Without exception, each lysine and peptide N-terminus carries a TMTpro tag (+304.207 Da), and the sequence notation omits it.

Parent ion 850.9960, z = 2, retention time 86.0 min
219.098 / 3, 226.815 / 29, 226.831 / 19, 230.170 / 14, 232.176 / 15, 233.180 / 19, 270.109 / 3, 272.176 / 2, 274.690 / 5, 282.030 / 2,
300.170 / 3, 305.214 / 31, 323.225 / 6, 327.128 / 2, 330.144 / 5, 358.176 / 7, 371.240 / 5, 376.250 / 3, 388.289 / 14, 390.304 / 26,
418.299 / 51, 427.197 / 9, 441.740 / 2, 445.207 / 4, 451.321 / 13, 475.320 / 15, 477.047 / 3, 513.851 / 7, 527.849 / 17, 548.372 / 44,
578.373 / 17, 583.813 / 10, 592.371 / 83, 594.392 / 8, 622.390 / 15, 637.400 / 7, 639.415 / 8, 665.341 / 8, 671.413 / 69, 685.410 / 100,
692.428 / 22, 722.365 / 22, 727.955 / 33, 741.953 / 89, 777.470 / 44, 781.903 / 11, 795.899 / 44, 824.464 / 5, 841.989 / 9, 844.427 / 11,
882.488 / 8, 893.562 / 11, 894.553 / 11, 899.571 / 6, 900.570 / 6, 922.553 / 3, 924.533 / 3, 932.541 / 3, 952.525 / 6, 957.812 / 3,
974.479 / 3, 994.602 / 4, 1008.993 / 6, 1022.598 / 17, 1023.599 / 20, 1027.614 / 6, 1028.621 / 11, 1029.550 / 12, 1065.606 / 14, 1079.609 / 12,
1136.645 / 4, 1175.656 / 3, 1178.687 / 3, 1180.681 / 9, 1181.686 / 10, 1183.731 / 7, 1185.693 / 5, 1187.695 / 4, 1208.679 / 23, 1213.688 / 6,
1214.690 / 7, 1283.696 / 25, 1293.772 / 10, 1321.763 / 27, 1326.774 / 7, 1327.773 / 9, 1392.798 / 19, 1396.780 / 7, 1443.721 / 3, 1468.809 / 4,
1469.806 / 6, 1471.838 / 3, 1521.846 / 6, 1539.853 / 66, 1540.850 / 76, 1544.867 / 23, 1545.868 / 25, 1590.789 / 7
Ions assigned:
219.098 → y2+ +AE
1079.609 → y6+
1283.696 → y8+ +GF
418.299 → b1+ +L
475.320 → b2+ +G
622.390 → b3+ +F
527.849 → b4++ +K
1183.731 → b5+ +E
592.371 → b5++
685.410 → b6++ +W
741.953 → b7++ +L
777.470 → b8++ +A
390.304 → a1+
594.392 → a3+
841.989 → prec-H2O++
637.400 → internal GFK
305.214 → cleaved tag
Proposed peptides:
1. LGFKEWLAE (0.98)
Modifications: only the fixed ones
Formula: C69[13C]14H127N13[15N]4O20
Calculated mass: 1699.9794 Da
Backbone bonds with an ion: 8 of 8
Organism: Bdellovibrio bacteriovorus
Precursor neutral mass: 1699.977 Da
Order not shown by the fragments: none
Probable second peptide in the scan: TDTFLFHYNFPPYSVGETGMVGSPK, charge 4, m/z 850.68; its peaks: y1+ 451.321, y2+ 548.372, y4+ 692.428, b5+ 882.488, b9+ 1443.721, b10+ 1590.789

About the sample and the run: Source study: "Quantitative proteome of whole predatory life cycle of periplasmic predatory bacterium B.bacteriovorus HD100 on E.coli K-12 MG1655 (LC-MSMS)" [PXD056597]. The sample was prepared from Bdellovibrio bacteriovorus HD100. The sample: strain: HD100 and K-12 MG1655; material: cell pellet; genotype: wild type; medium: Ca/HEPES buffer. Peptides were generated by digestion with trypsin. Analysis was carried out on Orbitrap Fusion Lumos.